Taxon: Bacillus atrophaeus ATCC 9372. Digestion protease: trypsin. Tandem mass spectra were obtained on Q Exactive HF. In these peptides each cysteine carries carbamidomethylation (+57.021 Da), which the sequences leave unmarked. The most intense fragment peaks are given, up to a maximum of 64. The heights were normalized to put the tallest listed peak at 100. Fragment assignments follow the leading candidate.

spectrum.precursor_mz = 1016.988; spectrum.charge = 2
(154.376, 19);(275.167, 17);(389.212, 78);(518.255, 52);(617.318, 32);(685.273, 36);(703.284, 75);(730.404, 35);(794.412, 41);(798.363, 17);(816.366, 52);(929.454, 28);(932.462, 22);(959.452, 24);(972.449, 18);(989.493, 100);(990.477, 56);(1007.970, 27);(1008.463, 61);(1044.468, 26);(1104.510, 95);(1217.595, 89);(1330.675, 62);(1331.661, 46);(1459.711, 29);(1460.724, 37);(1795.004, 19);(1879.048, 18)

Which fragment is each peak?
y3 +GAK 275.17
y4 +N 389.21
y5 +E 518.26
y6 +V 617.32
y7 +L 730.40
y9 +SD 932.46
y10 +G 989.49
y11 +D 1104.51
y12 +L 1217.60
y13 +L 1330.68
y14 +E 1459.71
y15^2 +K 794.41
y18^2 +TND 959.45
b6 703.28
b7 +L 816.37
b8 +L 929.45
b9 +D 1044.47
y10-NH3 972.45
b6-H2O 685.27
b7-H2O 798.36
precursor-H2O^2 1007.97
precursor-NH3^2 1008.46
y14 isotope 1460.72

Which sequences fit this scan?
DTNDKELLDGSDLVENGAK [firm]

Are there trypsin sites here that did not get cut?
1 left uncut: after K5.